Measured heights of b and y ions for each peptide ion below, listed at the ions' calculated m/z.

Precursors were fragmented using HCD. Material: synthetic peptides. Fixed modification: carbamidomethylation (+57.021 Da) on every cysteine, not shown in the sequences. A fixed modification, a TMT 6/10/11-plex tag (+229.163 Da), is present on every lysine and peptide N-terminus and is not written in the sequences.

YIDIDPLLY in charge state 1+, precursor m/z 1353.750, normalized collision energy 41
295.165	1	y2
393.234	59	b1
506.318	16	b2
621.345	100	b3
734.429	4	b4
849.456	17	b5
946.508	1	b6

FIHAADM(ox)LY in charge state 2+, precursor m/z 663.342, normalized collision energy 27
182.081	1	y1
295.165	3	y2
349.713	3	b4++
377.239	1	b1
385.232	4	b5++
442.745	37	b6++
490.323	5	b2
516.263	100	b7++
557.228	1	y4
572.805	37	b8++
627.382	11	b3
698.419	8	b4
699.302	1	y6
769.456	9	b5
836.361	1	y7
884.483	10	b6
1031.518	4	b7

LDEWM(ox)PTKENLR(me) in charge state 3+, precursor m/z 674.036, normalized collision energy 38
189.135	91	y1
302.219	10	y2
343.254	34	b1
416.262	28	y3
451.785	29	y5++
458.281	100	b2
502.309	5	y6++
545.304	10	y4
550.835	60	y7++
587.324	86	b3
624.353	10	y8++
717.392	3	y9++
738.402	2	b8++
773.403	44	b4
781.914	3	y10++
839.427	4	y11++
859.945	4	b10++
916.487	3	b11++
920.439	6	b5
1003.610	3	y6
1100.662	21	y7

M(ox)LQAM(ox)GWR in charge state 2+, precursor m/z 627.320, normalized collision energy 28
175.119	100	y1
361.198	6	y2
377.206	46	b1
418.220	25	y3
490.290	17	b2
636.292	8	y5
689.385	20	b4
764.351	9	y6
836.421	11	b5
877.435	22	y7
1079.521	6	b7